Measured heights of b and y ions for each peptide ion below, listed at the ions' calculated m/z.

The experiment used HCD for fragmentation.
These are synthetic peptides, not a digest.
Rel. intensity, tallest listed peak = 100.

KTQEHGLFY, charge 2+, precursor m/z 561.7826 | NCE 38
182.081 / 50 (y1); 230.150 / 4 (b2); 312.659 / 65 (b5++); 318.661 / 9 (y5++); 329.150 / 50 (y2); 341.169 / 100 (b6++); 358.208 / 2 (b3); 397.711 / 15 (b7++);
471.246 / 3 (b8++); 487.251 / 12 (b4); 624.310 / 17 (b5); 636.314 / 11 (y5); 681.331 / 66 (b6); 794.416 / 46 (b7); 941.484 / 6 (b8); 994.463 / 5 (y8)

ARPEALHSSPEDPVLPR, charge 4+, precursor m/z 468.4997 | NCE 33
175.119 / 29 (y1); 228.146 / 7 (b2); 272.172 / 39 (y2); 291.192 / 42 (y5++); 385.256 / 100 (y3); 388.214 / 31 (b7++); 431.730 / 24 (b8++); 454.241 / 5 (b4);
461.753 / 1 (y8++); 475.246 / 38 (b9++); 484.324 / 58 (y4); 523.773 / 3 (b10++); 525.278 / 8 (b5); 581.377 / 48 (y5); 588.294 / 28 (b11++); 638.362 / 36 (b6);
645.807 / 77 (b12++); 694.334 / 5 (b13++); 696.404 / 3 (y6); 775.421 / 21 (b7); 862.453 / 6 (b8); 922.499 / 2 (y8); 949.485 / 16 (b9); 1290.607 / 1 (b12)

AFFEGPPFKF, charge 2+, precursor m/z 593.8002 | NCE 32
166.086 / 11 (y1); 219.113 / 69 (b2); 294.181 / 25 (y2); 318.181 / 1 (y5++); 346.692 / 1 (y6++); 366.181 / 16 (b3); 441.250 / 4 (y3); 484.747 / 3 (y8++);
495.224 / 2 (b4); 538.302 / 18 (y4); 552.245 / 2 (b5); 558.282 / 1 (y9++); 635.355 / 83 (y5); 649.298 / 2 (b6); 692.377 / 100 (y6); 746.351 / 2 (b7);
821.419 / 53 (y7); 893.419 / 3 (b8); 968.488 / 95 (y8); 1115.556 / 4 (y9)

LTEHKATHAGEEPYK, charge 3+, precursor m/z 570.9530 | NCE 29
147.113 / 100 (y1); 215.139 / 25 (b2); 407.229 / 35 (y3); 459.743 / 44 (b8++); 465.719 / 25 (y8++); 495.262 / 46 (b9++); 551.762 / 27 (y10++); 615.809 / 43 (y11++);
652.815 / 81 (b12++); 684.339 / 48 (y12++); 701.341 / 25 (b13++); 722.336 / 70 (y6); 748.860 / 69 (y13++); 782.873 / 35 (b14++); 793.373 / 77 (y7); 799.384 / 83 (y14++)

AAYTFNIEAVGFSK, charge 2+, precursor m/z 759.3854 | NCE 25
143.081 / 12 (b2); 147.113 / 5 (y1); 234.145 / 29 (y2); 306.145 / 34 (b3); 381.213 / 13 (y3); 407.193 / 36 (b4); 438.235 / 76 (y4); 482.759 / 1 (y9++);
537.303 / 25 (y5); 554.261 / 8 (b5); 556.293 / 8 (y10++); 606.817 / 8 (y11++); 608.340 / 35 (y6); 668.304 / 9 (b6); 688.348 / 34 (y12++); 723.867 / 2 (y13++);
737.383 / 100 (y7); 781.388 / 13 (b7); 850.467 / 42 (y8); 910.430 / 4 (b8); 964.510 / 94 (y9); 981.468 / 5 (b9); 1080.536 / 5 (b10); 1111.578 / 85 (y10);
1137.557 / 2 (b11); 1212.626 / 69 (y11); 1284.626 / 1 (b12); 1371.658 / 1 (b13); 1375.689 / 12 (y12); 1446.726 / 1 (y13)

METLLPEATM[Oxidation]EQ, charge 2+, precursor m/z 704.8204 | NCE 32
147.076 / 27 (y1); 261.090 / 43 (b2); 276.119 / 15 (y2); 362.138 / 64 (b3); 423.154 / 22 (y3); 475.222 / 31 (b4); 524.202 / 12 (y4); 588.306 / 14 (b5);
595.239 / 11 (y5); 821.335 / 100 (y7); 934.419 / 7 (y8)

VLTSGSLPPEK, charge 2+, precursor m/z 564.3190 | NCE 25
147.113 / 2 (y1); 213.160 / 45 (b2); 276.155 / 1 (y2); 314.207 / 10 (b3); 373.208 / 5 (y3); 401.239 / 1 (b4); 407.719 / 1 (y8++); 458.243 / 15 (y9++);
470.261 / 42 (y4); 514.785 / 5 (y10++); 545.293 / 1 (b6); 583.345 / 4 (y5); 658.377 / 3 (b7); 670.377 / 6 (y6); 727.398 / 22 (y7); 755.430 / 1 (b8);
814.430 / 29 (y8); 915.478 / 100 (y9); 981.525 / 1 (b10); 1028.562 / 7 (y10)

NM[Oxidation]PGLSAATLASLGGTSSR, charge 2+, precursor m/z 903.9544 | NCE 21
175.119 / 2 (y1); 262.086 / 54 (b2); 349.183 / 2 (y3); 416.160 / 4 (b4); 450.231 / 1 (y4); 507.252 / 6 (y5); 529.244 / 14 (b5); 564.274 / 15 (y6);
616.276 / 5 (b6); 677.358 / 6 (y7); 687.313 / 5 (b7); 758.350 / 7 (b8); 764.390 / 19 (y8); 773.415 / 100 (y17++); 835.427 / 17 (y9); 846.933 / 3 (y18++);
859.398 / 3 (b9); 948.511 / 9 (y10); 972.482 / 4 (b10); 1043.519 / 5 (b11); 1049.559 / 12 (y11); 1120.596 / 12 (y12); 1130.551 / 2 (b12); 1191.633 / 11 (y13);
1243.635 / 3 (b13); 1278.665 / 19 (y14); 1545.823 / 30 (y17)